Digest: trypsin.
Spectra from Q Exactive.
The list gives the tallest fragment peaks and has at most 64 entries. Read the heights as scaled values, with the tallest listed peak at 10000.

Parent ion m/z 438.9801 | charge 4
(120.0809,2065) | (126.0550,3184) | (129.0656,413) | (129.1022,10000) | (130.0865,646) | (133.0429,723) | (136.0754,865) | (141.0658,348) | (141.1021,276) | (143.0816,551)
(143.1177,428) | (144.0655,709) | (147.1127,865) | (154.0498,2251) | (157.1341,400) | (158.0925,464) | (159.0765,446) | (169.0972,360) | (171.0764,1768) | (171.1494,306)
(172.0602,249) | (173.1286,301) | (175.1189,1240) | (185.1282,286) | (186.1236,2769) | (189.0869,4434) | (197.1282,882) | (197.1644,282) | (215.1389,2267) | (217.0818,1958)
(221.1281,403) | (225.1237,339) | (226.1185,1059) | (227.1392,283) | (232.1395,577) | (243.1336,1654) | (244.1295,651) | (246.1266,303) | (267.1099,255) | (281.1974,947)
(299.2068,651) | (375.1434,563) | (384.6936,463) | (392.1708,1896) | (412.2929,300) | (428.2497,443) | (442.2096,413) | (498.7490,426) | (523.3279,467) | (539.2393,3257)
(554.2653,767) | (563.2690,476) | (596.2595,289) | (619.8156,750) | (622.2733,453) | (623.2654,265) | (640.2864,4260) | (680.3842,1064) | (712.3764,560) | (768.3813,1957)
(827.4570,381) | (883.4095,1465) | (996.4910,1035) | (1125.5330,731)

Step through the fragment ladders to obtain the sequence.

Precursor record: m/z 438.9801 | charge 4+ | neutral mass 1751.891 Da.

The y-ion series, read from the C-terminus, with a start of 19.018 (water plus a proton):
y1 175.1189: +156.1011 = R
y2 232.1395: +57.0206 = G
y3 392.1708: +160.0313 = C(+57.02)
y4 539.2393: +147.0685 = F
y5 640.2864: +101.0471 = T
y6 768.3813: +128.0949 = K
y7 883.4095: +115.0282 = D
y8 996.4910: +113.0815 = L/I
y9 1125.5330: +129.0420 = E
The last y ion falls 627.37 short of MH+, which corresponds to an open gap

These steps get as far as [gap 627.37]ELDKTFC(cam)GR, leaving the gaps open. Mass does not tell L from I, so L stands for either.

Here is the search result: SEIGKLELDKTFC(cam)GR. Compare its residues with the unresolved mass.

627.37: SEIGKL, 627.359 by calculation
Peptide mass: 1751.888 Da (calculated).

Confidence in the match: very strong, 99%
Fragment matches:
120.0809,immonium F
133.0429,immonium C(cam)
158.0925,y1-NH3
175.1189,y1
186.1236,int(GK)
189.0869,a2
215.1389,int(EI-CO)
217.0818,b2
225.1237,int(EI-H2O)
232.1395,y2
243.1336,int(EI)
244.1295,int(DK)
299.2068,int(IGK)
375.1434,y3-NH3
384.6936,y6++
392.1708,y3
412.2929,int(IGKL)
428.2497,int(EIGK)
442.2096,y7++
498.7490,y8++
539.2393,y4
554.2653,y9-H2O++
563.2690,y9++
619.8156,y10++
622.2733,y5-H2O
623.2654,y5-NH3
640.2864,y5
712.3764,y12++
768.3813,y6
883.4095,y7
996.4910,y8
1125.5330,y9